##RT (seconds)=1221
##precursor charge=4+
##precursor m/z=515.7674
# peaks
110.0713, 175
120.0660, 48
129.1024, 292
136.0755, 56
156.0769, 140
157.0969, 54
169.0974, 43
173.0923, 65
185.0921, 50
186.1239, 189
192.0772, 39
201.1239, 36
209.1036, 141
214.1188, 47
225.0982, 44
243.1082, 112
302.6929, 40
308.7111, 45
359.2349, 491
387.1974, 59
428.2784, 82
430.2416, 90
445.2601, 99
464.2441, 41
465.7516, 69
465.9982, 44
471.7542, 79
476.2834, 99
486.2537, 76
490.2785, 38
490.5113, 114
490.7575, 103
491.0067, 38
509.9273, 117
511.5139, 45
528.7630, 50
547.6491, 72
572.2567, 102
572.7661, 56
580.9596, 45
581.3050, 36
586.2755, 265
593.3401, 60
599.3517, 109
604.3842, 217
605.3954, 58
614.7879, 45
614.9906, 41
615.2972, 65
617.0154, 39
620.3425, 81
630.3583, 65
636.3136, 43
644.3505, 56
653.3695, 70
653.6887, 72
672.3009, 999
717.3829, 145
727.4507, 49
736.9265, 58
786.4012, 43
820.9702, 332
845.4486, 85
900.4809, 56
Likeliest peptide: AEARARASNEDGDIKRIST
Certainty: 0.99
Modified residues: none; Calculated mass: 2059.0406 Da; Precursor error: -0.1 ppm; Explained intensity: 40%; Taxon: Homo sapiens; Neutral mass: 2059.040 Da; Residues the ladder does not order: A1-E2, A3-N9, I17-S18
What each peak is: y(1) (120.0660) | a(2) (173.0923) | y(5)++ (302.6929) | y(6)++ (359.2349) | y(8)++ (445.2601) | b(9)++ (464.2441) | y(17)++++ (465.7516) | y(17)++++ M+1 (465.9982) | y(4) (476.2834) | prec-NH3++++ (511.5139) | b(10)++ (528.7630) | b(16)+++ (580.9596) | b(11)++ (586.2755) | y(5) (604.3842) | b(12)++ (614.7879) | b(13)++ (672.3009)

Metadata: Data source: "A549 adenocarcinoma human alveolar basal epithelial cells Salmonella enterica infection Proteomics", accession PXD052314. Species listed for the study: Escherichia coli and Homo sapiens. Sample conditions: strain: A549; material: cells. Proteolytic digestion was not part of the sample preparation. These are HCD spectra acquired on Orbitrap Exploris 480.